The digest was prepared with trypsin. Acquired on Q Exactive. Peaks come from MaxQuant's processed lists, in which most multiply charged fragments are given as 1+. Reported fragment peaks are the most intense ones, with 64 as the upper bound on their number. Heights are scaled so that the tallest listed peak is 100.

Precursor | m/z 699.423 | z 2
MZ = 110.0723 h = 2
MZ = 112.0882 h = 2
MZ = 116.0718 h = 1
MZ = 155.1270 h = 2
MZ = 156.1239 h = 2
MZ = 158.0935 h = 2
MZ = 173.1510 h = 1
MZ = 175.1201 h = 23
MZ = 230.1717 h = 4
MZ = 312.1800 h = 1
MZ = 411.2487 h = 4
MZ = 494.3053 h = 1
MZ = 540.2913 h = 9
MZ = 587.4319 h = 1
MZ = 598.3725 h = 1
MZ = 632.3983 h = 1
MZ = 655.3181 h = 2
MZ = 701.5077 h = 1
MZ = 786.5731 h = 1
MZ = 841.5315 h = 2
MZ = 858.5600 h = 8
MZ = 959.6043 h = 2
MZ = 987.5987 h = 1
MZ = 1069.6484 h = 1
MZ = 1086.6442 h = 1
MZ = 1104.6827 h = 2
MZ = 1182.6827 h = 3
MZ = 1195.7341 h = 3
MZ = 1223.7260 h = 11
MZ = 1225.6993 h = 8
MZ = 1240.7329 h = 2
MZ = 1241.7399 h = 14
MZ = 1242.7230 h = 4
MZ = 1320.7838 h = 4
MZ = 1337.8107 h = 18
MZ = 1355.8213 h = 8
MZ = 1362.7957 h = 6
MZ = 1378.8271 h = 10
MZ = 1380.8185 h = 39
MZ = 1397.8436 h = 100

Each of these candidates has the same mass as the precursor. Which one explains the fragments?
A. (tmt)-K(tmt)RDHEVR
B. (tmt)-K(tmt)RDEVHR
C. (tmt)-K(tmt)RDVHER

Choose B, (tmt)-K(tmt)RDEVHR. b and y ions matched to peaks: 6 for A, 10 for B and 6 for C.

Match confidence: high
Assigned peaks:
m/z 1397.8436: parent
m/z 175.1201: y(1)
m/z 1223.7260: b(6)
m/z 540.2913: y(4)
m/z 858.5600: b(3)
m/z 411.2487: y(3)
m/z 230.1717: tag ion
m/z 1195.7341: a(6)
m/z 110.0723: immonium H
m/z 655.3181: y(5)
m/z 158.0935: y(1)-NH3
m/z 841.5315: b(3)-NH3
m/z 112.0882: immonium R-NH3
m/z 959.6043: a(4)
m/z 312.1800: y(2)
m/z 1069.6484: b(5)-NH3
m/z 494.3053: b(4)^2
m/z 587.4319: b(1)
m/z 987.5987: b(4)